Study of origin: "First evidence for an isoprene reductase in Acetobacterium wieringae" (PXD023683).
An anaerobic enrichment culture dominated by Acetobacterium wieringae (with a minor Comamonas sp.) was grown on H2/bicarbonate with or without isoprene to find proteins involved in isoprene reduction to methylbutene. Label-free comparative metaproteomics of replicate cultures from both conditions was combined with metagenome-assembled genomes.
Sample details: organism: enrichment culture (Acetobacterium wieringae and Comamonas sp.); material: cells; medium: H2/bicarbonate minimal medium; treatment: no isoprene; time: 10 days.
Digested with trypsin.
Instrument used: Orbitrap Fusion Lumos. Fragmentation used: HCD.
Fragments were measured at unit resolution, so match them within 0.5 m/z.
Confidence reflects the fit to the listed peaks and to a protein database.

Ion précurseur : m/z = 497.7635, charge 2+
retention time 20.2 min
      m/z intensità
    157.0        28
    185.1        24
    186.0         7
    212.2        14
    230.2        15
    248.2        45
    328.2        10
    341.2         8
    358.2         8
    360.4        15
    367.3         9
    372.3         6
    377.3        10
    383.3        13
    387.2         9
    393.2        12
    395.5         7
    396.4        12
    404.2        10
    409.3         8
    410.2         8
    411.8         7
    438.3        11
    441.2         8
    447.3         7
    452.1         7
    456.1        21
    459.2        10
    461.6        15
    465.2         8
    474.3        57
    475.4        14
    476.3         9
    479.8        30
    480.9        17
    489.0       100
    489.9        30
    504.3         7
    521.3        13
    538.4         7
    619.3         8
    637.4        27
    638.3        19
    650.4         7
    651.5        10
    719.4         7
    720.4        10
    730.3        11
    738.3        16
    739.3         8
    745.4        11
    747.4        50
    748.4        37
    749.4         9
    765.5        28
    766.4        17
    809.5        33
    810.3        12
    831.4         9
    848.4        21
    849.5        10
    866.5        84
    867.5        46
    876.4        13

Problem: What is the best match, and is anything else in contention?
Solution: KTQYPETK
Confidence: 0.99

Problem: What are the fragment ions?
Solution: y2 (248.2), y3 (377.3), y4 (474.3), y5 (637.4), y6 (765.5), y6²⁺ (383.3), y7 (866.5), b2 (230.2), b3 (358.2), b4 (521.3), b6 (747.4), b7 (848.4), y5-H2O (619.3), b2-H2O (212.2), b3-NH3 (341.2), b4-NH3 (504.3), b7-NH3 (831.4), a6 (719.4), prec-H2O²⁺ (489.0), y4+i (475.4), y6+i (766.4), y7+i (867.5)

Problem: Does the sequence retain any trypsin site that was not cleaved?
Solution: Uncut after K1; total 1.

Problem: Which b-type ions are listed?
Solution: b2, b3, b4, b6 and b7.